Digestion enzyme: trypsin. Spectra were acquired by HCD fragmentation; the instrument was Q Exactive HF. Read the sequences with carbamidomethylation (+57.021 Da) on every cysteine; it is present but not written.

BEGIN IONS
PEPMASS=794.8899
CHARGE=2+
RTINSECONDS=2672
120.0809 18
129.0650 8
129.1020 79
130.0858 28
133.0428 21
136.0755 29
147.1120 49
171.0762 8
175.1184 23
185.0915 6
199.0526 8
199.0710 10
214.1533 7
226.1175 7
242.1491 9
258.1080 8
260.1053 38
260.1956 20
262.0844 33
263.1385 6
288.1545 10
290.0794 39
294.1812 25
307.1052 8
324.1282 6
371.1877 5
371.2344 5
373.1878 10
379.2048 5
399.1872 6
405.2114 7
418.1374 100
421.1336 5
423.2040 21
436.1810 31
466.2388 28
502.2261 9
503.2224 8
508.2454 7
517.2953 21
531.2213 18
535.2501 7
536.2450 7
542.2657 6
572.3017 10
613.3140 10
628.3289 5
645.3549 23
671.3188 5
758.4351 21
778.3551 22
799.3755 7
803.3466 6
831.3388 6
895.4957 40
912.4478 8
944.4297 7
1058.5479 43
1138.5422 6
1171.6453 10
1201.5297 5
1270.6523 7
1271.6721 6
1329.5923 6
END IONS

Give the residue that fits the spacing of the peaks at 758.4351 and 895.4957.
The residue matching the gap of 137.0606 is histidine (H), residue mass 137.0589.

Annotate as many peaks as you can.
  129.10 y1-18
  130.09 y1-17
  133.04 a1
  136.08 Y immonium
  147.11 y1
  214.15 int. QI-28
  242.15 int. QI
  258.11 int. EQ
  260.20 y2
  262.08 a2
  290.08 b2
  379.20 int. HLQ
  405.21 int. QIY
  418.14 b3
  503.22 a4
  508.25 int. HLQE
  517.30 y4
  531.22 b4
  628.33 y5-17
  645.35 y5
  758.44 y6
  803.35 a6
  831.34 b6
  895.50 y7
  944.43 b7
  1171.65 y9
  1201.53 b9
  1329.59 b10

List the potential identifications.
{"CEQIYHLQEQLK": "very high"}

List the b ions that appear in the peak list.
b2, b3, b4, b6, b7, b9 and b10.

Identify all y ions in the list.
y1, y2, y4, y5, y6, y7 and y9.

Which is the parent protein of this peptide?
Transcription initiation factor TFIID subunit 7-like (Taf7l, Q9D3R9), residues 455 to 466.

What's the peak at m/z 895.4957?
m/z 895.4957 is assigned as y7, that is, the last 7 residues (HLQEQLK), charge 1+.